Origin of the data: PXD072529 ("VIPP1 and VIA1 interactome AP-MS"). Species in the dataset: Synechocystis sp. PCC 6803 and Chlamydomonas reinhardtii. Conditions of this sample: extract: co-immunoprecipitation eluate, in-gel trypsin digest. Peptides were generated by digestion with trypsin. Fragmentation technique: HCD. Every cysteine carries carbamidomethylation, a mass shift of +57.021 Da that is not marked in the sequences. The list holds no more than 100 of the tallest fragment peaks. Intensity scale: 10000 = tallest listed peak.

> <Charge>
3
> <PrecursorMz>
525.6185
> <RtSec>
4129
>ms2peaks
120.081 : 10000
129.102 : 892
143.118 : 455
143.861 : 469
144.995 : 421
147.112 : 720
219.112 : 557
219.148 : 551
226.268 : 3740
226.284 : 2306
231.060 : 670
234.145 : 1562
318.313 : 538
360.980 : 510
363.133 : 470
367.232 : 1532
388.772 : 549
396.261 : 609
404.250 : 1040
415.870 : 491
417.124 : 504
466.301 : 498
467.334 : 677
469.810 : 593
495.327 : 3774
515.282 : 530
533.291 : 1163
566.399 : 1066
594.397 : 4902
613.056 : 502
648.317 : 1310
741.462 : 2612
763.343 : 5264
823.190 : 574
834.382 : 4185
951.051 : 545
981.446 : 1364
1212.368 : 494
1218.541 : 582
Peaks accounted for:
ion	m/z
imm F	120.081
y1-H2O+	129.102
y1+	147.112
int(FA)	219.112
int(N(deam)D)	231.060
y2+	234.145
int(GPLV)	367.232
b4+	396.261
y4+	404.250
int(N(deam)DEG)	417.124
a5+	467.334
b5+	495.327
y5-H2O+	515.282
y5+	533.291
a6+	566.399
b6+	594.397
y6+	648.317
b7+	741.462
y7+	763.343
y8+	834.382
y9+	981.446
Putative peptide: KGPLVVFAN(deam)DEGISK - 0.99
Chemical formula: C71H115N17O23 | Calculated monoisotopic mass: 1573.8352 Da | Bond coverage: 10 of 14 | Taxon: Chlamydomonas reinhardtii | Neutral mass: 1573.834 Da